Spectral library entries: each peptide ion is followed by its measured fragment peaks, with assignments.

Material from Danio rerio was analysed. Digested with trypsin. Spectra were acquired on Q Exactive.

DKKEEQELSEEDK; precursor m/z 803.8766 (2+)
119.446|5
129.102|69 y1-18
130.085|7 y1-17
133.075|5
147.112|20 y1
151.710|5
187.107|4
209.091|11
217.011|8
217.033|12
226.118|28 b2-18
227.342|4
244.128|17 b2
259.044|5
262.139|23 y2
308.088|89
330.070|8
350.135|24
352.050|7
354.213|5 b3-18
372.222|9 b3
373.167|8 y3-18
373.208|8
374.034|11
391.180|7 y3
496.253|5
497.262|9
501.268|7 b4
514.296|8
520.223|5 y4
607.256|20 y5
610.777|5
630.313|9 b5
645.358|6
669.307|8
673.801|9 y11-17(2+)
682.313|31 y11(2+)
689.319|100
720.341|12 y6
739.325|9
746.363|25 y12(2+)
758.366|6 b6
786.393|10
794.864|15 precursor-18(2+)
795.369|18 precursor-17(2+)
849.384|13 y7
860.371|5
960.405|6 y8-17
977.433|12 y8
1000.494|9 b8
1087.522|7 b9
1106.474|23 y9
1217.515|13 y10-18
1235.520|36 y10
1345.594|11 b11
1363.614|13 y11
1460.607|8
Confidence in the match: secure

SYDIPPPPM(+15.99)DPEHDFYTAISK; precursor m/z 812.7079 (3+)
175.119|4
187.145|5
195.113|5 internal PP
201.123|13 y4-17(2+)
215.139|3
223.108|51 a2
229.119|5 internal DI
234.145|14 y2
251.103|28 b2
279.098|10 internal YD
288.203|9
294.144|4
347.229|5 y3
366.130|100 b3
393.176|6
418.266|4 y4
451.218|7
457.176|5 internal PPM(+15.99)D
463.183|6
490.229|3
519.314|3 y5
541.271|4 y9(2+)
554.223|6
559.286|4
565.234|8
587.280|11
588.603|6
620.950|3
621.289|6
638.771|8
651.281|17 internal PPPPM(+15.99)D
653.307|11
654.318|9 y11(2+)
664.768|6
682.374|4 y6
700.291|3
709.288|3
713.293|4
720.301|5
729.821|3
748.812|3
749.321|4
761.819|13
770.827|3
771.314|3
797.336|9
801.873|4 y14-64(2+)
806.349|9
829.443|4 y7
833.875|7 y14(2+)
838.439|4
850.400|16 y15-64(2+)
877.389|6
882.404|20 y15(2+)
898.929|7 y16-64(2+)
899.416|6
930.930|12 y16(2+)
944.474|5 y8
947.458|13 y17-64(2+)
979.454|23 y17(2+)
1307.631|16 y11
1699.787|3 y15-64
1763.786|4 y15
1764.822|3
Confidence in the match: secure

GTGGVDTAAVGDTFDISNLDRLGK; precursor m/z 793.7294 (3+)
171.112|33 internal AV
175.118|20
187.144|29
197.128|20
198.087|20 b3-18
199.071|21 internal DT-18
201.123|22 internal IS
203.103|21
204.134|16 y2
214.118|20 internal GGV
215.139|26
216.097|47 b3
217.081|16 internal DT
231.097|17
242.149|24 internal AAV
244.129|22 internal TAA
254.150|17
270.107|35 internal DTA-18
273.120|35 b4
288.118|36 internal DTA
310.176|24
326.181|26
329.144|17 internal GGVD
329.182|24
344.193|29 a5
354.177|30 b5-18
359.155|40 internal DTAA
372.186|18 b5
381.214|22
458.225|16
473.320|33 y4
588.343|19 y5
689.867|19 y12(2+)
767.353|16
775.891|36 y14(2+)
815.471|23 y7
818.434|18
825.423|33 y15(2+)
825.926|37 y15(2+) iso1
860.942|44 y16(2+)
883.462|17
885.480|16 y8-17
896.466|23 y17(2+)
896.966|28 y17(2+) iso1
902.505|100 y8
925.529|18
989.519|36
1004.499|28 y19(2+)
1015.586|61 y9
1016.604|25
1054.032|16 y20(2+)
1061.525|22
1104.584|36
1105.062|24
1130.612|51 y10
1257.634|26
1267.561|18
1277.683|31 y11
1378.729|24 y12
1379.727|29 y12 iso1
1493.740|18 y13
1533.775|16
1550.783|82 y14
1649.852|23 y15
Confidence in the match: secure